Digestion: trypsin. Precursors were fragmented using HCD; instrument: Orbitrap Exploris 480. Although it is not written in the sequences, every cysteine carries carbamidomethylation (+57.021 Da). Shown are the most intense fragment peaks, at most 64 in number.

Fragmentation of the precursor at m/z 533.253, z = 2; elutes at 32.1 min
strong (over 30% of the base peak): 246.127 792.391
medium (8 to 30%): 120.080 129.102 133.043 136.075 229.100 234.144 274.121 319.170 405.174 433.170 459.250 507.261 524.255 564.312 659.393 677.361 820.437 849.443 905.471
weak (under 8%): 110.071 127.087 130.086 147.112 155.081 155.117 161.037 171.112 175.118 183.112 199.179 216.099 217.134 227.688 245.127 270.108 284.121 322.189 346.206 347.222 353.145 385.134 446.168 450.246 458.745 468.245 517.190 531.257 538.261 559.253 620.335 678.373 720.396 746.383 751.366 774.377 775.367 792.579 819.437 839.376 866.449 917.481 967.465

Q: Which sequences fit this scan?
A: {"CLN[+0.9840]GLCLSK": "99%"}

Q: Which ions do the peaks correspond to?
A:
mz,ion
147.112,y1
234.144,y2
507.261,y4
620.335,y5
677.361,y6
792.391,y7
905.471,y8
274.121,b2
446.168,b4
559.253,b5
129.102,y1-H2O
130.086,y1-NH3
245.127,y4-H2O 2+
774.377,y7-H2O
775.367,y7-NH3
133.043,a1
246.127,a2
531.257,a5
524.255,parent-H2O 2+
171.112,int. GL

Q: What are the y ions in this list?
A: y1, y2, y4, y5, y6, y7 and y8.

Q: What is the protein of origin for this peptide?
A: Suppressor of tumorigenicity 14 protein (ST14, Q9Y5Y6), residues 574 to 582.

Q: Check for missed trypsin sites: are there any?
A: None present.

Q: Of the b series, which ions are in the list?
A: b2, b4 and b5.